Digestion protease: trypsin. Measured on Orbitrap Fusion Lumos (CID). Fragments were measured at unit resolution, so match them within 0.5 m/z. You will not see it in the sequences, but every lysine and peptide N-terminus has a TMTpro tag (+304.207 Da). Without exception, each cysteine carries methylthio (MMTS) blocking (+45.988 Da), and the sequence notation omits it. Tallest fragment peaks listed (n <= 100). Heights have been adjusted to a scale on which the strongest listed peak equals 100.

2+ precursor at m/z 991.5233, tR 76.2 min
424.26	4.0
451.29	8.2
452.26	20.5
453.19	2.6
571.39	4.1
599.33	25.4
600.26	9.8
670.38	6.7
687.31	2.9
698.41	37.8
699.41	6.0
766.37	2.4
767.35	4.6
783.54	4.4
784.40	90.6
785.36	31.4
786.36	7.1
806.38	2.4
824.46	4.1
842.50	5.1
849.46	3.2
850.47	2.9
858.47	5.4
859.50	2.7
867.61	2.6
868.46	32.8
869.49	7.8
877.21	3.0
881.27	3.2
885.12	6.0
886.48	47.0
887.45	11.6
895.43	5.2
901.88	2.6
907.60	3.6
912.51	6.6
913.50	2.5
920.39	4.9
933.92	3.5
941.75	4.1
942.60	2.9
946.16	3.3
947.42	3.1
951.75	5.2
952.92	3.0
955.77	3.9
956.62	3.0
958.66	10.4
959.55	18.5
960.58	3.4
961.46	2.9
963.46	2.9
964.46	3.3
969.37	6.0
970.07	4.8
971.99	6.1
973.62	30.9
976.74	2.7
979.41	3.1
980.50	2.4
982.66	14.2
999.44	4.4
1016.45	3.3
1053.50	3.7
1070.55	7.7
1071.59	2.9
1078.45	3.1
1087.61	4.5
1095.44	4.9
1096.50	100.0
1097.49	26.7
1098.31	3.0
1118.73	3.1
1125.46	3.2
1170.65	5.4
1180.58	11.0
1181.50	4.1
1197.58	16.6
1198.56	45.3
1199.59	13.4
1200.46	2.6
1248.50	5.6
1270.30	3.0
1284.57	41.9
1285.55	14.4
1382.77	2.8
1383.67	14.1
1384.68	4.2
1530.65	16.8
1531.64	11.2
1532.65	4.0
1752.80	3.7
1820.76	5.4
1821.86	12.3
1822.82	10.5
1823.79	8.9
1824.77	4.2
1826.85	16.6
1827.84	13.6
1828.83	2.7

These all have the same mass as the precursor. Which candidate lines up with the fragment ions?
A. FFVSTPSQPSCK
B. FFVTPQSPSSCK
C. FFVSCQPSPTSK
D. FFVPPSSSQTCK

Which one? A, FFVSTPSQPSCK.

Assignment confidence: very strong, 99%
Peaks accounted for: a1+ (424.26) | y1+ (451.29) | b1+ (452.26) | b1+ iso1 (453.19) | a2+ (571.39) | b2+ (599.33) | y2+ (600.26) | y3+ (687.31) | b3+ (698.41) | b3+ iso1 (699.41) | y4+ (784.40) | a5+ (858.47) | b5-H2O+ (868.46) | b5+ (886.48) | b5+ iso1 (887.45) | y5-NH3+ (895.43) | y5+ (912.51) | y5+ iso1 (913.50) | precursor-H2O++ (982.66) | y6+ (999.44) | b7+ (1070.55) | b7+ iso1 (1071.59) | y7-H2O+ (1078.45) | y7+ (1096.50) | y7+ iso1 (1097.49) | a8+ (1170.65) | b8-H2O+ or y8-NH3+ (1180.58) | y8+ (1197.58) | b8+ (1198.56) | b8+ iso1 (1199.59) | y9+ (1284.57) | y9+ iso1 (1285.55) | b10+ (1382.77) | y10+ (1383.67) | y10+ iso1 (1384.68) | y11+ (1530.65)